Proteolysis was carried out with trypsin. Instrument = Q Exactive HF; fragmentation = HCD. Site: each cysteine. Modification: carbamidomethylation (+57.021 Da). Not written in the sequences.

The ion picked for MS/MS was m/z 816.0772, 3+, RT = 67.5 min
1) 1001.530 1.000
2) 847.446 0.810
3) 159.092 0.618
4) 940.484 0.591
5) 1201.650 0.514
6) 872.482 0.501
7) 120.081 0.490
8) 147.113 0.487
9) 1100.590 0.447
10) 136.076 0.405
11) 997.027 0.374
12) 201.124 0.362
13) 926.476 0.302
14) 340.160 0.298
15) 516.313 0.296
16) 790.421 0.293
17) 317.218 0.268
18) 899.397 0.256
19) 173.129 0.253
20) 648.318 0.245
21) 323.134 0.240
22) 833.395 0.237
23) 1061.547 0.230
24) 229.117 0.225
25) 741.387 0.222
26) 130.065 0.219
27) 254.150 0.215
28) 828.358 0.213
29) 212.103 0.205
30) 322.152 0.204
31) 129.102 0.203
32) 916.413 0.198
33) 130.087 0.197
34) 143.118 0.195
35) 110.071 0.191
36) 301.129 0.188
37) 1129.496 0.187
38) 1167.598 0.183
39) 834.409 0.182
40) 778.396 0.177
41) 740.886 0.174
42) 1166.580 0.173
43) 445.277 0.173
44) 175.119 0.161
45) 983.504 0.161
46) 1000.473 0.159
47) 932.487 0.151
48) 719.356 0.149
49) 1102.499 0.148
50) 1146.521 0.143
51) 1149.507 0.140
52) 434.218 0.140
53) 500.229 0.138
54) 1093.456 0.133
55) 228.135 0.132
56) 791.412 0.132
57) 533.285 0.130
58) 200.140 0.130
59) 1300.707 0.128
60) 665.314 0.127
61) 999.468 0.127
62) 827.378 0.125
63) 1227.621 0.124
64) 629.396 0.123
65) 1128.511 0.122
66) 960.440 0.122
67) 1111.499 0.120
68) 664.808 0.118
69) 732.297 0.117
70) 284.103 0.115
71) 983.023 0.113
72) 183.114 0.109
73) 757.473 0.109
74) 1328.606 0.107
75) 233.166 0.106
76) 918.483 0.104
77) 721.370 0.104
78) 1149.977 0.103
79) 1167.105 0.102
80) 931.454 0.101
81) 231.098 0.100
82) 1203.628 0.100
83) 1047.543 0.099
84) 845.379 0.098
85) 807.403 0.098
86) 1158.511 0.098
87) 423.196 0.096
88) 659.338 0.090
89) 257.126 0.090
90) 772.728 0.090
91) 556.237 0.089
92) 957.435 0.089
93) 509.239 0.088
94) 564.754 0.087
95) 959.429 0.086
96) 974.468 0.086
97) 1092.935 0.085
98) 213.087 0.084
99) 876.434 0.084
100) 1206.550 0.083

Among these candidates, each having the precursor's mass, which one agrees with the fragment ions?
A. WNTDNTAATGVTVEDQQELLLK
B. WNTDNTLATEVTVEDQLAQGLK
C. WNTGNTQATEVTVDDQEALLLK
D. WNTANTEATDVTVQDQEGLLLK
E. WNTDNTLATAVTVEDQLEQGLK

WNTDNTLATEVTVEDQLAQGLK, labeled B. In terms of matched b and y ions, the counts are 3 for A, 15 for B, 2 for C, 2 for D and 7 for E.

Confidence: near certain
Peaks accounted for: 129.102 (y1-H2O), 130.087 (y1-NH3), 147.113 (y1), 159.092 (imm. W), 257.126 (internal-AQG), 284.103 (b2-NH3), 301.129 (b2), 317.218 (y3), 445.277 (y4), 516.313 (y5), 629.396 (y6), 732.297 (b6), 827.378 (b7-H2O), 828.358 (b7-NH3), 845.379 (b7), 872.482 (y8), 899.397 (b8-NH3), 916.413 (b8), 983.504 (y9-H2O), 999.468 (b9-H2O), 1000.473 (b9-H2O M+1), 1001.530 (y9), 1100.590 (y10), 1128.511 (b10-H2O), 1129.496 (b10-NH3), 1146.521 (b10), 1201.650 (y11), 1300.707 (y12), 1328.606 (b12-H2O)